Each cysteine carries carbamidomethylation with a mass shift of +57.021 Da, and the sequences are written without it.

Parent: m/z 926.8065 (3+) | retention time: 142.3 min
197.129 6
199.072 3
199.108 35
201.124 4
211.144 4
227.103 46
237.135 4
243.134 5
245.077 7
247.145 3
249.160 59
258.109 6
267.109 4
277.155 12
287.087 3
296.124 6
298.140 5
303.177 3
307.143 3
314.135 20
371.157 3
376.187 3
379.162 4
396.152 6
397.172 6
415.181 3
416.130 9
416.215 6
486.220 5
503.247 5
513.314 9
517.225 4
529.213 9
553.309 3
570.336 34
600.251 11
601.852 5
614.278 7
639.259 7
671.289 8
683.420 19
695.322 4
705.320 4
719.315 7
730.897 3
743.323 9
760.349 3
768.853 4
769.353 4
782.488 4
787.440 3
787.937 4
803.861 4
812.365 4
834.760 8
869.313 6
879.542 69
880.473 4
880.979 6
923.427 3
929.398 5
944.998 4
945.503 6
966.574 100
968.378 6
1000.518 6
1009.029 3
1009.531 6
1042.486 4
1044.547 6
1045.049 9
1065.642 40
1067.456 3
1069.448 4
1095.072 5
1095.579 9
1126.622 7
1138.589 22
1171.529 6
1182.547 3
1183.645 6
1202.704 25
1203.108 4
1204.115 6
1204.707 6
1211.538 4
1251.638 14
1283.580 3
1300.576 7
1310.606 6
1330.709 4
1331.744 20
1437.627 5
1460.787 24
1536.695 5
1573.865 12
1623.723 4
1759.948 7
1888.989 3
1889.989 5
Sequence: LYPESTAQEWIEEHVSPVLGPLQR (prob. 0.99)
Modifications: none
Matched intensity: 75%
Cleavages seen: 20 of 23
Order not shown by the fragments: L1-Y2, P21-L22, Q23-R24
Ions assigned:
y9: 966.574
y8: 879.542
a2: 249.160
internal PE: 227.103
y10: 1065.642
internal PE-CO: 199.108
y5: 570.336
y11: 1202.704
y13: 1460.787
y20^2: 1138.589
y12: 1331.744
internal PES: 314.135
y6: 683.420
y22^2: 1251.638
b2: 277.155
y14: 1573.865
y4: 513.314
y18^2 13C: 1045.049
y19^2 13C: 1095.579
y22^3: 834.760
internal PESTAQ: 614.278
y15: 1759.948
internal EEH: 396.152
y16^2 13C: 945.503
internal QE: 258.109
y18^2: 1044.547
internal PV: 197.129
y17-NH3^2: 1000.518
y17^2 13C: 1009.531
y15^2 13C: 880.979
internal PES-H2O: 296.124
internal PESTA: 486.220
b4: 503.247
internal IE: 243.134
y11^2: 601.852
y16 13C: 1889.989
y19^2: 1095.072
y15^2: 880.473
internal HV: 237.135
y14^2 13C: 787.937
y16^2: 944.998
y7: 782.488
y21^2: 1203.108
internal EH: 267.109
internal PL: 211.144
y2: 303.177
y14^2: 787.440
y16: 1888.989
y13^2: 730.897
internal PEST: 415.181
y17^2: 1009.029
y5-NH3: 553.309

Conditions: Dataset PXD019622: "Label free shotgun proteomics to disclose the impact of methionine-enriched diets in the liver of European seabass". The sample analysed here came from Dicentrarchus labrax. Experimental condition: material: liver; time: 85 days of feeding. Digest: trypsin. Analysis was carried out on Q Exactive.